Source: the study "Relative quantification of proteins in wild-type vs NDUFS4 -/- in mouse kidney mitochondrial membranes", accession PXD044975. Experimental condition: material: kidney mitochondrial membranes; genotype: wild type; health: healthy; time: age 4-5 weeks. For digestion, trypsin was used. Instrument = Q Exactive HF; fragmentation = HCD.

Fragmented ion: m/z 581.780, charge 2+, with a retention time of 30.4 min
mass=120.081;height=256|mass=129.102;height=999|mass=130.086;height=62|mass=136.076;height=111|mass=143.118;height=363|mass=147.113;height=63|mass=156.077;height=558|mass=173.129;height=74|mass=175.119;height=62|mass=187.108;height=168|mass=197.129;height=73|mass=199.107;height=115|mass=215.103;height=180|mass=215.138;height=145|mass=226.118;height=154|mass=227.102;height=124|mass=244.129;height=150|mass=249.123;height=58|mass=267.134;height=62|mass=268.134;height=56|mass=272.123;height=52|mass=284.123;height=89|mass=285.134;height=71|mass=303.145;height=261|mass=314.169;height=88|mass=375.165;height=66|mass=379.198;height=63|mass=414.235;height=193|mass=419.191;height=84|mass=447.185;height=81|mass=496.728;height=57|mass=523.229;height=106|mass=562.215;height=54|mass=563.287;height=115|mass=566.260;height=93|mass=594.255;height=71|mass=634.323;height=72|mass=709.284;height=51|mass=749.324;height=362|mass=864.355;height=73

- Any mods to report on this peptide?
  No, none to report.

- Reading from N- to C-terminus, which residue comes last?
  It is histidine (H).

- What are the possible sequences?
  1. GIKDPEGYFH: 0.99

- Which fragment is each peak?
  {"120.081": "imm. F", "136.076": "imm. Y", "143.118": "a(2)", "156.077": "y(1)", "199.107": "internal PE-28", "227.102": "internal PE", "244.129": "internal KD", "284.123": "internal PEG", "285.134": "y(2)-18", "303.145": "y(2)", "375.165": "y(6)^2", "414.235": "b(4)", "447.185": "internal PEGY", "496.728": "y(8)^2", "523.229": "y(4)", "594.255": "internal PEGYF", "749.324": "y(6)", "864.355": "y(7)"}